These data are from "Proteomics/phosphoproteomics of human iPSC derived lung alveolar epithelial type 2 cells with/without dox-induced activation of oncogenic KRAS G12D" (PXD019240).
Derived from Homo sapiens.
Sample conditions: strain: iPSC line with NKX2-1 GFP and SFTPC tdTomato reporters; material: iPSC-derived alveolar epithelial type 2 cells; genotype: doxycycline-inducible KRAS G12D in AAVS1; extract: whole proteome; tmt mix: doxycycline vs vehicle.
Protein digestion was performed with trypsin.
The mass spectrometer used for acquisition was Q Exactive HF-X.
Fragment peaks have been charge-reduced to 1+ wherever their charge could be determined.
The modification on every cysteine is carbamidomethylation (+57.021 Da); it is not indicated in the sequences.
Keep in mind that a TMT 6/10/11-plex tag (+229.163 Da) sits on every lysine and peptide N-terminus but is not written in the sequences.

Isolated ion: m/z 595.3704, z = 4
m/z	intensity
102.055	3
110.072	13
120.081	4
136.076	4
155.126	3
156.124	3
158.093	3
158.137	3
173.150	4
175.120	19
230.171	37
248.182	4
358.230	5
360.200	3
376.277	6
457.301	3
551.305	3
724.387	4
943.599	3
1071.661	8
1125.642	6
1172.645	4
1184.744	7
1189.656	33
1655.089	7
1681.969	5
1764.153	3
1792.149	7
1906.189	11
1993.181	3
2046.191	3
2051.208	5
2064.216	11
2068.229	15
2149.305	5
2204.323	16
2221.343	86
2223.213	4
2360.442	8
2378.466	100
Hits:
1. QVKEQLIKHNIGQR [low]
2. QVKEQLLKHNIGQR [low]
Interpreted peaks for the first candidate: 175.12 [y1+], 360.20 [y3+], 724.39 [y6+], 358.23 [b1+], 457.30 [b2+], 943.60 [b4+], 1071.66 [b5+], 1184.74 [b6+], 1655.09 [b8+], 1792.15 [b9+], 1906.19 [b10+], 158.09 [y1-NH3+], 1764.15 [a9+], 2378.47 [prec+], 102.06 [imm(E)], 110.07 [imm(H)], 230.17 [cleaved tag]